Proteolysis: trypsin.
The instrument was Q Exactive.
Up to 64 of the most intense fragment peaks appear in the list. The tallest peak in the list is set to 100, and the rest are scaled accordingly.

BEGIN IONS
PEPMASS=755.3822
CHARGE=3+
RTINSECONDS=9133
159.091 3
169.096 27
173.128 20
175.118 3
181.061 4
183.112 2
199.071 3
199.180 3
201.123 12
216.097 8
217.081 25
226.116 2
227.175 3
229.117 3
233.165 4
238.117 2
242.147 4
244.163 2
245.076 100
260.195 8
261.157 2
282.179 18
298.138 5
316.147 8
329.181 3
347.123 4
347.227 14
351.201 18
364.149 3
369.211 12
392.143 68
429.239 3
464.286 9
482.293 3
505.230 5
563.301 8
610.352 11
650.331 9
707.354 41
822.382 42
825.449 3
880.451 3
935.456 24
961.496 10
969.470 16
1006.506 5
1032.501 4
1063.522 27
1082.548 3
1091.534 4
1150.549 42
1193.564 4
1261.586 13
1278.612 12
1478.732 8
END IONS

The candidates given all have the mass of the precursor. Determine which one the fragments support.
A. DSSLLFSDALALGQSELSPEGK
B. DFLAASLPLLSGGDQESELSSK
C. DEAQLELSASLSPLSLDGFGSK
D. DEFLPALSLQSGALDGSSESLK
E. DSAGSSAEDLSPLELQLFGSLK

D. Matched b and y fragment ions: 0 for A, 2 for B, 1 for C, 16 for D and 2 for E.

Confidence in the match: 99%
Assignments: y2 = 260.20, y3 = 347.23, y5 = 563.30, y6 = 650.33, y7 = 707.35, y8 = 822.38, y9 = 935.46, y10 = 1006.51, y11 = 1063.52, y12 = 1150.55, y13 = 1278.61, y15 = 1478.73, y18^2+ = 880.45, b2 = 245.08, b3 = 392.14, b4 = 505.23, y13-17 = 1261.59, a2 = 217.08, a3 = 364.15, internal PA = 169.10, internal LS-28 = 173.13, internal LS-18 = 183.11, internal LS = 201.12, internal QS = 216.10, internal LD = 229.12, internal FL-28 = 233.17, internal LQ = 242.15, internal FL = 261.16, internal LPA = 282.18, internal SLQ = 329.18, internal PALS = 369.21, internal PALSL = 482.29, internal PALSLQ = 610.35